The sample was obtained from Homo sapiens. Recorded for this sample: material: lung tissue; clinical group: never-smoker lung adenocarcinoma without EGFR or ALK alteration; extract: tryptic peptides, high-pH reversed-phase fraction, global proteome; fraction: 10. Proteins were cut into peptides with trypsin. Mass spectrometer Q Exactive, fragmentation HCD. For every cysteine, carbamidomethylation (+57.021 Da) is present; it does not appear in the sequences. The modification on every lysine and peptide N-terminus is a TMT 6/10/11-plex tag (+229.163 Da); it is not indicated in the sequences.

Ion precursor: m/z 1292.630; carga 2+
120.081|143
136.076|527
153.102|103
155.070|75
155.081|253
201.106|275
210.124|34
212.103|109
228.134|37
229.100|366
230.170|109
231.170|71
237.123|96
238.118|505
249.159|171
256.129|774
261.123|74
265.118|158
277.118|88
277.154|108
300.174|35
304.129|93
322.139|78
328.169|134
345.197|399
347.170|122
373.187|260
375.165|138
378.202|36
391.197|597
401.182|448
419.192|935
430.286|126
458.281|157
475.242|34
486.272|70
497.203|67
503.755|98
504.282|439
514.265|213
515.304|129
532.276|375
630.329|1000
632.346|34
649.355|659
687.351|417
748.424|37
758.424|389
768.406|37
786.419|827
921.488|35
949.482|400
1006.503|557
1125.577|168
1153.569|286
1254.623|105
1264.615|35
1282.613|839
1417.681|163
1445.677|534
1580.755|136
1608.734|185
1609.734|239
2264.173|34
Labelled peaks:
120.081 → imm F
136.076 → imm Y
155.081 → int. PG
201.106 → int. PM-CO
229.100 → int. PM
230.170 → cleaved tag
231.170 → y2+
237.123 → int. TY-CO
238.118 → int. PGT-H2O
249.159 → int. YI-CO
256.129 → int. PGT
261.123 → int. YP
265.118 → int. TY
277.118 → int. FE
277.154 → int. YI
304.129 → int. GTY-H2O
322.139 → int. GTY
328.169 → int. PMV
345.197 → b1+
378.202 → int. TYI
419.192 → int. PGTY
430.286 → a2+
458.281 → b2+
497.203 → int. YGFE
515.304 → b3+
532.276 → int. PGTYI
630.329 → b4+
649.355 → y6+
687.351 → b5+
748.424 → y7+
758.424 → a6+
768.406 → b6-H2O+
786.419 → b6+
921.488 → a7+
949.482 → b7+
1006.503 → b8+
1125.577 → a9+
1153.569 → b9+
1254.623 → a10+
1282.613 → b10+
1417.681 → a11+
1445.677 → b11+
1580.755 → a12+
1608.734 → b12+
1609.734 → b12+ isotope
Top hit: DLGDGVYGFEYYPMVPGTYIV, probability 99%
Chemical formula: C120[13C]4H175N22[15N]O35S; Monoisotopic mass: 2583.2446 Da; Explained intensity: 82%; Bonds covered: 15 of 20; Source protein: Filamin-A (FLNA, P21333); Organism: Homo sapiens; Peptide ends: one end was not made by the enzyme; Residues the ladder does not order: P13-M14, P16-Y19, I20-V21